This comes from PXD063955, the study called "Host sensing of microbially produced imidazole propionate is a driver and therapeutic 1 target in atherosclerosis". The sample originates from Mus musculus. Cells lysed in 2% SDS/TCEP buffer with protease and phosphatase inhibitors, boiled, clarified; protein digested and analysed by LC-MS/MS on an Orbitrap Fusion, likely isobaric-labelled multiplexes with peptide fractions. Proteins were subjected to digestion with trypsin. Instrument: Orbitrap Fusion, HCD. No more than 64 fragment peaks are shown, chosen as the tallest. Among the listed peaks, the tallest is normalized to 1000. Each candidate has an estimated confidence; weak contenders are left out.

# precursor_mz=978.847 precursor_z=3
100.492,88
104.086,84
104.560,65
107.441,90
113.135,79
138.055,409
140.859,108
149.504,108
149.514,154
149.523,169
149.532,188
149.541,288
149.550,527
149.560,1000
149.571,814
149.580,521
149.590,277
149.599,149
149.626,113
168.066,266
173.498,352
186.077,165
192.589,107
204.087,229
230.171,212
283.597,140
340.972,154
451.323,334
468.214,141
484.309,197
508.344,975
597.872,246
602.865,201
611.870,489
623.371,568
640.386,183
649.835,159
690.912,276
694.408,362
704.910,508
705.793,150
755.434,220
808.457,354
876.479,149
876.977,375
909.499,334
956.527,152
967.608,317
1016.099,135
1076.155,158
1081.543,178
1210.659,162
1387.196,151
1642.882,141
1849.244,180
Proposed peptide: [TMTpro]-K[TMTpro]TEPSAWTQDTGDTNAN[Deamidated]GK[TMTpro] (high)
Elemental formula: C107[13C]21H203N27[15N]6O44
Monoisotopic mass: 2933.5188 Da
Explained intensity: 37%
Bond coverage: 12 of 18
From protein: Protein LYRIC (Mtdh, Q80WJ7)
Position in protein: 313-331
Organism: Mus musculus
Neutral mass: 2933.519 Da
Identified fragments: 508.344 -> y2 | 623.371 -> y3 | 704.910 -> b7^2+ | 611.870 -> b6^2+ | 876.977 -> b10^2+ | 694.408 -> y4 | 808.457 -> y5 | 909.499 -> y6 | 451.323 -> y1 | 967.608 -> b3 | 755.434 -> b8^2+ | 602.865 -> b6-18^2+ | 484.309 -> b3^2+ | 1081.543 -> y8